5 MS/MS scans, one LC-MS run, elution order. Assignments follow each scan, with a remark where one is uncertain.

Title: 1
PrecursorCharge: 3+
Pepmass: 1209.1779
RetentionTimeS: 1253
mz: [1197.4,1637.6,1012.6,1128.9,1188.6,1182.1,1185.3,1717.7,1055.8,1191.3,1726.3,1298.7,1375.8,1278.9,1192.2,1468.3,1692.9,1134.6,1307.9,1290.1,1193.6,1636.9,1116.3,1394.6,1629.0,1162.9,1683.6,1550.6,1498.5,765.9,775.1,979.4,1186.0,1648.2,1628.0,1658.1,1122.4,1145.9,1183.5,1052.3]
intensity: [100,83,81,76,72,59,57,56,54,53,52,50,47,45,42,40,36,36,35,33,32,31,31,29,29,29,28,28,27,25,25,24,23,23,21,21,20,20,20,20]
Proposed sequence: SHQSSYGQHGSGSSQSSGYGQHGSSSGQTSGFGQ[Deamidated]HR picked at isotope +1
ID confidence: 55%
Close rivals: SHQSSYGQHGSGSSQSSGYGQ[Deamidated]HGSSSGQTSGFGQHR picked at isotope +1 [10%]; SHQSSYGQHGSGSSQSSGYGQHGSSSGQ[Deamidated]TSGFGQ[Deamidated]HR [10%]; anything else [25%]
Explained peaks (best match):
y15^2	765.9
y30^3	979.4
y21^2	1055.8
b22^2	1116.3
y34^3	1134.6
y23^2	1162.9
b24^2	1188.6
y26^2	1278.9
y28^2	1375.8
y30^2	1468.3
b15-17	1498.5
y33-18^2 or y33-17^2	1628.0
y33^2	1636.9
b34-18^2	1648.2

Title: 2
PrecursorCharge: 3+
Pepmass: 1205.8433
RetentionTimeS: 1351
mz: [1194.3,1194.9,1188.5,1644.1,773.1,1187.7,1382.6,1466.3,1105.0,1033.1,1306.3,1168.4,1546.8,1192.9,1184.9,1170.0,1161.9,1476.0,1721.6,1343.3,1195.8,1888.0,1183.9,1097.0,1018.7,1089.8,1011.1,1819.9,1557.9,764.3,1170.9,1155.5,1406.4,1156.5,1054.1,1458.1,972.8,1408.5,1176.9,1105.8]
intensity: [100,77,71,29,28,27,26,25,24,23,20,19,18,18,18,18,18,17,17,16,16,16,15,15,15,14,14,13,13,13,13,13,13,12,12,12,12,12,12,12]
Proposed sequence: SSQSNYGQHGSGSSQSSGYGQHGSSSGQ[Deamidated]TTGFGQHR
ID confidence: 30%
Close rivals: SSQSNYGQHGSGSSQSSGYGQHGSSSGQTTGFGQ[Deamidated]HR [25%]; SSQSNYGQHGSGSSQ[Deamidated]SSGYGQHGSSSGQTTGFGQHR [5%]; SSQSNYGQHGSGSSQSSGYGQ[Deamidated]HGSSSGQTTGFGQHR [5%]; anything else [35%]
The doubt is over which residue is modified.
Explained peaks (best match):
y15^2	773.1
b20^2 or b30^3	972.8
b22^2	1105.0
y23^2	1170.0
b24^2 or y35^3	1176.9
y28^2	1382.6
b30^2	1458.1
y30-18^2	1466.3
y34^2 or b35^2	1721.6

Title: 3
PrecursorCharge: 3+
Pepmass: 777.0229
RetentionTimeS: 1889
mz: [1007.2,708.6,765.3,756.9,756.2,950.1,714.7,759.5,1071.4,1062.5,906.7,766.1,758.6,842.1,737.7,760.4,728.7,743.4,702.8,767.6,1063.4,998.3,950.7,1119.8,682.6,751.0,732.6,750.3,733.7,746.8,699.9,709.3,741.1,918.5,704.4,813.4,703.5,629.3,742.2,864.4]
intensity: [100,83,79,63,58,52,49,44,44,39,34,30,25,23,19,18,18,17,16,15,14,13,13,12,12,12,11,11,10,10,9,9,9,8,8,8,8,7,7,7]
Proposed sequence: TSQNSELNNM[Oxidation]QD[Carbamidomethyl]LVEDYKK
ID confidence: 10%
Close rivals: TSQNSE[Carbamidomethyl]LNNM[Oxidation]QDLVEDYKK [10%]; TSQNSELNNM[Oxidation]QDLVE[Carbamidomethyl]DYKK [10%]; TSQNSELNNM[Oxidation]QDLVED[Carbamidomethyl]YKK [5%]; anything else [65%]
The doubt is over which residue is modified.
Explained peaks (best match):
b6-18	629.3
y5	682.6
b12-18^2	709.3
y17^3	714.7
y11^2	728.7
y18^3 or b7-17	743.4
y13^2	842.1
y14^2	906.7
y15^2	950.1
y16^2	1007.2
y17^2	1071.4

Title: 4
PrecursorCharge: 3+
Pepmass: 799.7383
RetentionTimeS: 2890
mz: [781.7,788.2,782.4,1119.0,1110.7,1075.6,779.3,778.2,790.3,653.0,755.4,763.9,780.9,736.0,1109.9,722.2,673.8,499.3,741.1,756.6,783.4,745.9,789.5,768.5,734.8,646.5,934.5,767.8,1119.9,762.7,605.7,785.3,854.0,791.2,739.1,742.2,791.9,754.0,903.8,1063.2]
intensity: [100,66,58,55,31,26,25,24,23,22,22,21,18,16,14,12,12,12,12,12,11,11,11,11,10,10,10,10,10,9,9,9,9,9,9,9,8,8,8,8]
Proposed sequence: VSLSSKC[Carbamidomethyl]AEIDREMISSLGVSK picked at isotope +1
ID confidence: 20%
Close rivals: FPKSM[Oxidation]EISLSGTVTFGAKSHEK [5%]; anything else [75%]
Different peptides fit this precursor.
Explained peaks (best match):
b12^2	673.8
y14^2	782.4
y8	790.3
y8+i	791.2
b16^2	903.8
a9	934.5
b10	1075.6

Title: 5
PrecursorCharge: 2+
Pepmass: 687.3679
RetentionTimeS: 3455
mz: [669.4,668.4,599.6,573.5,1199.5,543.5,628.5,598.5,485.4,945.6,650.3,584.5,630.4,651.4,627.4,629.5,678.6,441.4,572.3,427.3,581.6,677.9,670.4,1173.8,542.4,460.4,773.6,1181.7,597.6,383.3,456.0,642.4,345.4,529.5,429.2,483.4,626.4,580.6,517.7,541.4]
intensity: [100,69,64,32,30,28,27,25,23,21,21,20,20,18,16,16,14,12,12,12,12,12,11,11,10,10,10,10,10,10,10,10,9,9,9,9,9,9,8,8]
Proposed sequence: SLDLD[Carbamidomethyl]SIIDAVR
ID confidence: 75%
Close rivals: anything else [25%]
Explained peaks:
y3	345.4
b4	429.2
y4	460.4
y5	573.5
y6-17	669.4
prec-18^2	678.6
y7	773.6
y8	945.6
y10	1173.8
b11-18	1181.7
b11	1199.5

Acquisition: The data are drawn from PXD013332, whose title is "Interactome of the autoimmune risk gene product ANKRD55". Derived from Homo sapiens. Cleaved with trypsin. Peptides were fragmented with CID. Fragment masses are of low resolution, good to about 0.5 m/z.